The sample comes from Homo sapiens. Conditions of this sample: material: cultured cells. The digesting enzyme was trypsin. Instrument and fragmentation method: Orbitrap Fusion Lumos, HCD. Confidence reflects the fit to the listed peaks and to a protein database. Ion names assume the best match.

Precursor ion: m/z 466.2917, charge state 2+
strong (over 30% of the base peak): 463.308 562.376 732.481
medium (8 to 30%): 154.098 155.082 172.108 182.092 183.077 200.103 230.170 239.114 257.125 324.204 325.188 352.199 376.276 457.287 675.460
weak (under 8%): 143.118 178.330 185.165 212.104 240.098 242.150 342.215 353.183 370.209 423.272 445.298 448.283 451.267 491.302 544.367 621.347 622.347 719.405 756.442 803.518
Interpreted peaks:
376.276	y1
463.308	y2
562.376	y3
675.460	y4
732.481	y5
803.518	y6
200.103	b2
257.125	b3
370.209	b4
445.298	y2-H2O
544.367	y3-H2O
182.092	b2-H2O
183.077	b2-NH3
239.114	b3-H2O
240.098	b3-NH3
352.199	b4-H2O
353.183	b4-NH3
451.267	b5-H2O
172.108	a2
342.215	a4
457.287	prec-H2O++
242.150	int. AGL
230.170	cleaved tag
Proposed peptides:
1. QAGLVSK[+229.1629]	99%
Chemical formula: C38[13C]4H75N10[15N]O12 | Precursor error: -1.4 ppm | Matched intensity: 82% | Cleavages seen: 6 of 6 | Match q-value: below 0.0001 | Species: Homo sapiens | Order not shown by the fragments: none